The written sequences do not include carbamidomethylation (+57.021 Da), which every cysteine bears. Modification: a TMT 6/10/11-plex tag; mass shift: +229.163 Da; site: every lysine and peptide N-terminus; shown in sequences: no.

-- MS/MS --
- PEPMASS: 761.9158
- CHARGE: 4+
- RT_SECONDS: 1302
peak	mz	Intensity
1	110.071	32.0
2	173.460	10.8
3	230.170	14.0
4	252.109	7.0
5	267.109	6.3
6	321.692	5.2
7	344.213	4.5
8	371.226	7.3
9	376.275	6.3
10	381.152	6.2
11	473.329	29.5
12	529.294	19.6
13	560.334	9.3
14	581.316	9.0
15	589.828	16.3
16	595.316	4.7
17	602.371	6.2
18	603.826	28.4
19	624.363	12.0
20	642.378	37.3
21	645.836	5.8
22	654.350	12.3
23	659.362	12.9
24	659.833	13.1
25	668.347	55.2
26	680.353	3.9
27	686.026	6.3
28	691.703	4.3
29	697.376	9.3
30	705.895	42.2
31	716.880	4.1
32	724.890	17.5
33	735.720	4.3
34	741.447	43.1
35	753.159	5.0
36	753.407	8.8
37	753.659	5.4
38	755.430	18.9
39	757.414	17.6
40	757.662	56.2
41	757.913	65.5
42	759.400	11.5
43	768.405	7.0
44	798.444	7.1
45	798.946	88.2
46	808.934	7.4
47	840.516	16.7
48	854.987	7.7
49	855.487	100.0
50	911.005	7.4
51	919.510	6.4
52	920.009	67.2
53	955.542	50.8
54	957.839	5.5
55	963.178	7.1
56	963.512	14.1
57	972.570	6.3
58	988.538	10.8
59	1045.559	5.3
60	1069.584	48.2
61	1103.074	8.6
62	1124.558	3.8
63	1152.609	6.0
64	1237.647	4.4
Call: NGQLVVDNHEISVYQCKEPK - confident, 99%
PTMs: only the fixed ones | Elemental formula: C125[13C]12H221N32[15N]3O40S | Theoretical neutral mass: 3043.6369 Da | Matched intensity: 86% | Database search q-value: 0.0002 | Residues whose order the peaks leave open: G2-Q3, C16-K17
Matched peaks: 110.071 Imm-H, 230.170 intact tag, 252.109 NH internal, 267.109 HE internal, 344.213 b1, 376.275 y1, 381.152 NHE internal, 473.329 y2, 529.294 b3, 560.334 y5 2+, 595.316 b9-NH3 2+, 602.371 y3, 603.826 b9 2+, 624.363 y6 2+, 642.378 b4, 659.362 y12 3+, 659.833 b10-NH3 2+, 668.347 b10 2+, 697.376 y13 3+, 705.895 y7 2+, 724.890 b11 2+, 735.720 y14 3+, 741.447 b5, 755.430 y8 2+, 757.414 p-H2O 4+, 757.662 p-NH3 4+, 757.913 p-NH3 4+ M+1, 759.400 b12-H2O 2+, 768.405 b12 2+, 798.946 y9 2+, 808.934 b13-H2O 2+, 840.516 b6, 855.487 y10 2+, 911.005 y11-H2O 2+, 920.009 y11 2+, 955.542 b7, 988.538 y12 2+, 1045.559 y13 2+, 1069.584 b8, 1103.074 y14 2+, 1152.609 y15 2+

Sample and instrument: Species: Homo sapiens. Recorded for this sample: material: sperm from semen; clinical group: normal. Proteins were cut into peptides with trypsin. The instrument in this experiment was Orbitrap Fusion; ions were fragmented by HCD.